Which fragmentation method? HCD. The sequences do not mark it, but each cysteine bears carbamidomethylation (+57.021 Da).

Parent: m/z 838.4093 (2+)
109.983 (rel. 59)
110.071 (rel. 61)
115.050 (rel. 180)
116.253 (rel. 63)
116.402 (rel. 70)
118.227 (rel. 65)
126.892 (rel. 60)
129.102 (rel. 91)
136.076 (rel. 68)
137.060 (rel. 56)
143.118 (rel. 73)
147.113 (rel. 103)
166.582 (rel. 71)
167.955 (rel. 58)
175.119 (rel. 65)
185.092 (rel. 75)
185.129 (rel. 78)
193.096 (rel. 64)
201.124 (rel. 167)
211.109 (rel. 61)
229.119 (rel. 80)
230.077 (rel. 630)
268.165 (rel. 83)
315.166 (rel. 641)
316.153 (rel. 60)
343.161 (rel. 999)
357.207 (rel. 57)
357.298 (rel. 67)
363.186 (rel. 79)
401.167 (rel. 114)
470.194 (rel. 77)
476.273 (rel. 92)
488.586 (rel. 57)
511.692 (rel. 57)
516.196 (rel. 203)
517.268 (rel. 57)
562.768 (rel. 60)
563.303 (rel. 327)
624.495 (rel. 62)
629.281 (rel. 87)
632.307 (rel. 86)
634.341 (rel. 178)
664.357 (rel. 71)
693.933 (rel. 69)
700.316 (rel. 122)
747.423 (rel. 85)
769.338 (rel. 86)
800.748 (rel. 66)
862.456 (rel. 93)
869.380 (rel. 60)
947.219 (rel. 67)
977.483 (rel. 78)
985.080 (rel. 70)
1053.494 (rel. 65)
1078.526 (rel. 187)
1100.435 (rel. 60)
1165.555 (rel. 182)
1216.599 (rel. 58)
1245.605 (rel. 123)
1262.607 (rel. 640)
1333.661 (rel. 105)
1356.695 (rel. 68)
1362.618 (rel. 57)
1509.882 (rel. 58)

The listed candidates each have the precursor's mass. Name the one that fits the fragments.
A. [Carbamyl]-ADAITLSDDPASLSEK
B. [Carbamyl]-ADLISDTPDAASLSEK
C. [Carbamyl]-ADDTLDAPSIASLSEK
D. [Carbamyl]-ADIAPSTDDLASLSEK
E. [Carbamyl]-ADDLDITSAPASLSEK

D; [Carbamyl]-ADIAPSTDDLASLSEK.

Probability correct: 0.99
Explained peaks: 115.050 (b1), 129.102 (y1-H2O), 147.113 (y1), 185.092 (int(PS)), 185.129 (int(IA)), 201.124 (int(SL)), 229.119 (int(DI)), 230.077 (b2), 315.166 (a3), 343.161 (b3), 363.186 (y3), 401.167 (int(PSTD)), 476.273 (y4), 516.196 (int(PSTDD)), 563.303 (y5), 629.281 (int(PSTDDL)), 634.341 (y6), 747.423 (y7), 862.456 (y8), 977.483 (y9), 1078.526 (y10), 1165.555 (y11), 1262.607 (y12), 1333.661 (y13)